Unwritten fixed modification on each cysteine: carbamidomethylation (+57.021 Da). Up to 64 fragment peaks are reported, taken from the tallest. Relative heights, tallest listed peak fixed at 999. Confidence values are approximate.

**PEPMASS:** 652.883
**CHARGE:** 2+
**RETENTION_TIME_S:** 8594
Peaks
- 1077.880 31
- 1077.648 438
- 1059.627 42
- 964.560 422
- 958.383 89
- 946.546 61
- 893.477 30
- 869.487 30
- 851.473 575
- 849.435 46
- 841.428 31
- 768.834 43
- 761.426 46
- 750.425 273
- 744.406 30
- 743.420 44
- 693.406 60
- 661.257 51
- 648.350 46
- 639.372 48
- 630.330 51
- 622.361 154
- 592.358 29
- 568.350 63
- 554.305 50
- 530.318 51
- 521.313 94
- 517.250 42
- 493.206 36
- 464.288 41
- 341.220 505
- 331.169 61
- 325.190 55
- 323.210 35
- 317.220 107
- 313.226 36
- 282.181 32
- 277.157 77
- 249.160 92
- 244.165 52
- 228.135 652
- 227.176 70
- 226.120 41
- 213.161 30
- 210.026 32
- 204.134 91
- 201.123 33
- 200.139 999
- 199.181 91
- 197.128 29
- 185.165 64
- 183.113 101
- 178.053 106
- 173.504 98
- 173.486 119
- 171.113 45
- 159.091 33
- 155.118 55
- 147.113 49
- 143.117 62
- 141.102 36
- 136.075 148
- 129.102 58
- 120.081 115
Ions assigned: y1 +K at 147.11 | y2 +G at 204.13 | y3 +L at 317.22 | y4 +F at 464.29 | y5 +G at 521.31 | y6 +T at 622.36 | y7 +A at 693.41 | y8 +G at 750.43 | y9 +T at 851.47 | y10 +L at 964.56 | y11 +L at 1077.65 | b2 +NI at 228.14 | b3 +L at 341.22 | y1-H2O at 129.10 | y10-H2O at 946.55 | y11-H2O at 1059.63 | y11-H2O++ at 530.32 | b3-H2O at 323.21 | a2 at 200.14 | a3 at 313.23 | internal LG-CO at 143.12 | internal LG at 171.11 | internal IL-CO at 199.18 | internal IL at 227.18 | imm F at 120.08
Assignment: NILLTGATGFLGK [99%]
Mods: none; Molecular formula: C60H101N15O17; Intensity explained: 71%; Backbone bonds with an ion: 11 of 12; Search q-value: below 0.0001; From protein: Fatty acyl-CoA reductase 1 (Far1, Q922J9); Species: Mus musculus; Precursor neutral mass: 1303.751 Da; Order taken from the database: N1-I2

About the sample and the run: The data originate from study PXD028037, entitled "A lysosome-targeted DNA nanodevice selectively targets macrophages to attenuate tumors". The sample under study is from Mus musculus. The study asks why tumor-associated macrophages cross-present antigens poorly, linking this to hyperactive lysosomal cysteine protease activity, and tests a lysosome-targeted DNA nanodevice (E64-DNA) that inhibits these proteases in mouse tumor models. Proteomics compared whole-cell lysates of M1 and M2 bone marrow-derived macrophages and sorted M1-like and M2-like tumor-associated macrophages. Cells lysed in 4% sodium deoxycholate, reduced with DTT, alkylated with iodoacetamide, trypsin digested overnight, SDC removed by TFA precipitation, desalted on Oasis HLB µElution plate; LC-MS/MS on Orbitrap Fusion Lumos. Proteolysis was carried out with trypsin. For these measurements the instrument was Orbitrap Fusion Lumos and fragmentation was done by HCD.